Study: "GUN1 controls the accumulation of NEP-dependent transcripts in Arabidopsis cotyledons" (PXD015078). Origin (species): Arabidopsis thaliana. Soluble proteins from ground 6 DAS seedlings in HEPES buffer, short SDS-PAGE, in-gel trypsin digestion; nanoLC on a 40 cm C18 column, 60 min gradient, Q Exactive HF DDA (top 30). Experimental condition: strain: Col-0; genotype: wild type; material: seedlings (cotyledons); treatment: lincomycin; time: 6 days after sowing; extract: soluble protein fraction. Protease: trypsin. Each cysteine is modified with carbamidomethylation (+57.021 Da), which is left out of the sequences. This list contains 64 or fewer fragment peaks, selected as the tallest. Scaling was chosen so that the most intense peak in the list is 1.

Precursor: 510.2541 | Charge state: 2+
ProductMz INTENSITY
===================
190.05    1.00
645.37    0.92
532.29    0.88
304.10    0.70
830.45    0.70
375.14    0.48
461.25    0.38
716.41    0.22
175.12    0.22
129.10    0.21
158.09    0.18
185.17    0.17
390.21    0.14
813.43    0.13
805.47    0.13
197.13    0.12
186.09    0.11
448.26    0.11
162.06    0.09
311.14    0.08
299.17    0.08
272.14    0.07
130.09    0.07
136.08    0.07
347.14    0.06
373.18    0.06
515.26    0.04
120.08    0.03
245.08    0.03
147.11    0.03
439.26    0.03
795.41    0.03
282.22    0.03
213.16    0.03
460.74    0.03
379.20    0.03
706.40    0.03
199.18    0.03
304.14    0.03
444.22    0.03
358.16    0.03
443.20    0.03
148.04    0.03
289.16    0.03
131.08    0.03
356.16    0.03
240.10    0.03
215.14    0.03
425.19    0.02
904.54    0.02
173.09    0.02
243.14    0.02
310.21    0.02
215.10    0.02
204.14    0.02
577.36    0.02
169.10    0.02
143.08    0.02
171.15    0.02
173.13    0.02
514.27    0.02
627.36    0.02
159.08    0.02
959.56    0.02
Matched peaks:
175.12 y1
289.16 y2
390.21 y3
461.25 y4
532.29 y5
645.37 y6
716.41 y7
830.45 y8
190.05 b1
304.10 b2
375.14 b3
158.09 y1-NH3
272.14 y2-NH3
373.18 y3-NH3
444.22 y4-NH3
515.26 y5-NH3
627.36 y6-H2O
813.43 y8-NH3
240.10 b2-CH4SO
311.14 b3-CH4SO
162.06 a1
347.14 a3
143.08 int. AA
173.09 int. AT
186.09 int. NA
299.17 int. NAL
ID: [Acetyl]-M[Oxidation]NALAATNR [firm]
Mods: acetylation on the N-terminus and oxidation on M1
Formula: C40H70N14O15S
Monoisotopic mass: 1018.4866 Da